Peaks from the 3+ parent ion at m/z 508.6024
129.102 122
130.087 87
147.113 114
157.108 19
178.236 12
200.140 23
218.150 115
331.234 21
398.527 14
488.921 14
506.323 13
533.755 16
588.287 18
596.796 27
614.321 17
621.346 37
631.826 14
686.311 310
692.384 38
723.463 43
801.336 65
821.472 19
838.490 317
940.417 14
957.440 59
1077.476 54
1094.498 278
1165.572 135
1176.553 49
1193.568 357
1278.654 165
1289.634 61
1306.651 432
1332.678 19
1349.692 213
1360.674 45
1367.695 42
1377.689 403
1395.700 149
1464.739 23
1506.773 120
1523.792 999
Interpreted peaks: 147.113 y1, 218.150 y2, 331.234 y3, 723.463 y6, 838.490 y7, 1367.695 y12, 686.311 b6, 801.336 b7, 957.440 b8, 1094.498 b9, 1193.568 b10, 1306.651 b11, 1377.689 b12, 129.102 y1-H2O, 130.087 y1-NH3, 200.140 y2-H2O, 1349.692 y12-H2O, 940.417 b8-NH3, 1077.476 b9-NH3, 588.287 b10-H2O++, 1289.634 b11-NH3, 1360.674 b12-NH3, 1165.572 a10, 1278.654 a11, 1523.792 parent, 506.323 int. RHVL
Sequences that fit: {"RPETSDDRHVLAK": 0.99}
Theoretical neutral mass: 1522.7852 Da
Precursor mass error: +0.1 ppm
Intensity explained: 89%
Cleavages seen: 8 of 12
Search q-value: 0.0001
Residues whose order the peaks leave open: P2-D6

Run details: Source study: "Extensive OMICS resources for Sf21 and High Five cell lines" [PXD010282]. Species listed for the study: Spodoptera frugiperda and Trichoplusia ni. Sample conditions: strain: High Five; material: cells; extract: tryptic peptides, high pH reversed-phase prefractionated; method: MaxQuant Andromeda peak list, HCD FTMS. Proteolysis: trypsin. Charge deconvolution was applied to those fragments whose charge was readable.